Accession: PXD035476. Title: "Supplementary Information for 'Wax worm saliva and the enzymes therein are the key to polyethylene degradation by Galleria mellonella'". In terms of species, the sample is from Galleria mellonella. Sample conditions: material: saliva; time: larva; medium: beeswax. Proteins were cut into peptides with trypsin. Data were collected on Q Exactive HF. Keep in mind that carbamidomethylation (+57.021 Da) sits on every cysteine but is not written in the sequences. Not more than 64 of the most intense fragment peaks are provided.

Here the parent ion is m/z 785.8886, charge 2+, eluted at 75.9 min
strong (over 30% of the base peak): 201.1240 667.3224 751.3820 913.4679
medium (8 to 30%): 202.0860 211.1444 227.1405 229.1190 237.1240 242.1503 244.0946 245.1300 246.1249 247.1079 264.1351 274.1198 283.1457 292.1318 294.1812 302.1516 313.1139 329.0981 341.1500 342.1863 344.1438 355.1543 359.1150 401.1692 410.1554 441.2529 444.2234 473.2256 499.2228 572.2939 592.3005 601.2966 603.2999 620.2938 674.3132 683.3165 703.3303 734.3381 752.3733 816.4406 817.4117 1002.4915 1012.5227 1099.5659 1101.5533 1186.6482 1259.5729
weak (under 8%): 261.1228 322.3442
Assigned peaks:
ion	m/z
y2	294.1812
y3	441.2529
y4	572.2939
y5	703.3303
y7	913.4679
y8	1012.5227
y9	1099.5659
b2	229.1190
b3	344.1438
b4	401.1692
b12-18	1259.5729
a2	201.1240
DGA internal	244.0946
PIM internal	342.1863
MMF internal	410.1554
PIMM internal	473.2256
PIMMF internal	620.2938
Top hit: DIDGASVPIMMFFK [firm]
Formula: C72H111N15O20S2 | Precursor mass error: +3.5 ppm | Bond coverage: 10 of 13 | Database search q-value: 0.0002 | Precursor neutral mass: 1569.763 Da | Residues whose order the peaks leave open: D1-I2, P8-I9, F13-K14